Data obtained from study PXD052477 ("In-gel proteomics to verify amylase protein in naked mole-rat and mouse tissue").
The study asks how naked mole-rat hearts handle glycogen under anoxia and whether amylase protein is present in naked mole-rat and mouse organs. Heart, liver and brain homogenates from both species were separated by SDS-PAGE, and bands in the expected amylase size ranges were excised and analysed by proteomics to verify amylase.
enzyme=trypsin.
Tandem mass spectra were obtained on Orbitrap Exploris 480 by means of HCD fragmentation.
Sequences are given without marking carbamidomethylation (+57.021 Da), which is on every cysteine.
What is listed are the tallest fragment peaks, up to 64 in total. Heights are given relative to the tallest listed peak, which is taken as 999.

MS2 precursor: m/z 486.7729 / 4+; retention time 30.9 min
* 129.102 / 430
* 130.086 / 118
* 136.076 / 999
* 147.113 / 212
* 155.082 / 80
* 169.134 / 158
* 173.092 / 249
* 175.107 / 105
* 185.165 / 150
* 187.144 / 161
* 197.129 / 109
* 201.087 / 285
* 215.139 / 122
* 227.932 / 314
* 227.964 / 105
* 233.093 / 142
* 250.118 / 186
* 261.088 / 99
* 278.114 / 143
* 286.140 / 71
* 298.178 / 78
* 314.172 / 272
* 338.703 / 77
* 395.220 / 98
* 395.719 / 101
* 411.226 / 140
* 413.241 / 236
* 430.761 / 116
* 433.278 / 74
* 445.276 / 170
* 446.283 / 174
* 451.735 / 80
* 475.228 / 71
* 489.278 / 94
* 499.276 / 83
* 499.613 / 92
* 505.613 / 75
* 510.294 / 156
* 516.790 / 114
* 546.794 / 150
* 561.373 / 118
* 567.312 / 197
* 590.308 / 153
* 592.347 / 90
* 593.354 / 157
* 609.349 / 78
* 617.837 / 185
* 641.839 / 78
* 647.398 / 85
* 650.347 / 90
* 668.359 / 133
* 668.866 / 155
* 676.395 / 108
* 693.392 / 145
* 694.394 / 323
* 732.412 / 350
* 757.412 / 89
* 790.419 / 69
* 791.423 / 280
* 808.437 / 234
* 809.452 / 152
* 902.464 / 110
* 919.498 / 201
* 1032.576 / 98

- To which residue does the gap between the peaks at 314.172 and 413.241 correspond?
  Spacing 99.069 -> valine (V), residue mass 99.068.

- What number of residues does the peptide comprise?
  18 amino acid residues.

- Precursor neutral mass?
  1943.062 Da; that is (m/z − 1.00728) times 4.

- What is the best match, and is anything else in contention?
  AEIVPVTTTIQDDKGTKK
Confidence: confident, 99%
Lower-ranked matches: n/a

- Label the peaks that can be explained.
  129.102,y1-H2O
130.086,y1-NH3
147.113,y1
173.092,a2
201.087,b2
298.178,PVT internal
314.172,b3
338.703,y6++
413.241,b4
433.278,y4
451.735,y8-NH3++
510.294,b5
516.790,y9++
561.373,y5
567.312,y10++
617.837,y11++
668.359,y12++
668.866,y12++ M+1
676.395,y6
757.412,y14-H2O++
791.423,y7
902.464,y8-NH3
1032.576,y9

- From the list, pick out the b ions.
  b2, b3, b4 and b5.

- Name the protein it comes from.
  3-ketoacyl-CoA thiolase, peroxisomal (ACAA1, A0A0P6J9A2, Heterocephalus glaber), residues 221 to 238; it is shared, with other genes numbering 1.

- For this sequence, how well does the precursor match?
  Expected m/z 486.7717; deviation +2.6 ppm.